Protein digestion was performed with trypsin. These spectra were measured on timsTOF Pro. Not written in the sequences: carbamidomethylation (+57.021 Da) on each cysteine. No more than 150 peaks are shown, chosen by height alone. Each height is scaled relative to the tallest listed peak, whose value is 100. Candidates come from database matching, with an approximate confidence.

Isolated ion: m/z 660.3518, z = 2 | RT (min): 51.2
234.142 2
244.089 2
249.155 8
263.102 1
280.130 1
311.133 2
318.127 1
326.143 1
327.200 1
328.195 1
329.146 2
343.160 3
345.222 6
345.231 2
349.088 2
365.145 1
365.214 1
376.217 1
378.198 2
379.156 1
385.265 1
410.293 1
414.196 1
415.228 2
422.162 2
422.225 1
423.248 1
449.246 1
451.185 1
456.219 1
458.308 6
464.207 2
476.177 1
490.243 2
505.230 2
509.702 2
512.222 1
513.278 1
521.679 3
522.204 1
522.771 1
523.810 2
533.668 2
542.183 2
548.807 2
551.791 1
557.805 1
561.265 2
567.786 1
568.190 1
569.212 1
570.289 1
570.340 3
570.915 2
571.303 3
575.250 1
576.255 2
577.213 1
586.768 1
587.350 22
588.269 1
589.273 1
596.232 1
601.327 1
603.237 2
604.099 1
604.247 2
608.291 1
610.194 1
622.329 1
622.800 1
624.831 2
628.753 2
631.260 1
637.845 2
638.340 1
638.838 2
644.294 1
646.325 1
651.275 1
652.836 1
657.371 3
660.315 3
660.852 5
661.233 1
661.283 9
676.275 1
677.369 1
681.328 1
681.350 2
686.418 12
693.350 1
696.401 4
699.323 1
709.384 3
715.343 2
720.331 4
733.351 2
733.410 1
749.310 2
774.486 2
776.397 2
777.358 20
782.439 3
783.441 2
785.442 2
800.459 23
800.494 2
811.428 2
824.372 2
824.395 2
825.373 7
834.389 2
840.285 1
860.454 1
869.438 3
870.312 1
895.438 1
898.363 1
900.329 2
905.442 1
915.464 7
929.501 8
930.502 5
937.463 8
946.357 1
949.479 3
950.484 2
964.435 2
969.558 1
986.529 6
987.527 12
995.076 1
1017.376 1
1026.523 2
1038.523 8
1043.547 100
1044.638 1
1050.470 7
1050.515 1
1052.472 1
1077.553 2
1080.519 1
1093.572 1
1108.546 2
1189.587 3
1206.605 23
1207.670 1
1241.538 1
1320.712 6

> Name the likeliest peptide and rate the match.
IYGGENVELGIR, confident, 99%

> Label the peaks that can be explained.
y3 = 345.222 | y4 = 458.308 | y5 = 587.350 | y6 = 686.418 | y7 = 800.459 | y8 = 929.501 | y9 = 986.529 | y10 = 1043.547 | y11 = 1206.605 | b7 = 733.351 | y3-17 = 328.195 | y10-17 = 1026.523 | y11-17 = 1189.587 | b7-18 = 715.343 | internal ENV = 343.160 | y8 13C = 930.502

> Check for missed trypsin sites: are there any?
None present.

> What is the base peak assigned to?
The annotation at m/z 1043.547 is y10, which stands for the last 10 residues (GGENVELGIR), charge 1+.

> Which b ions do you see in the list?
b7.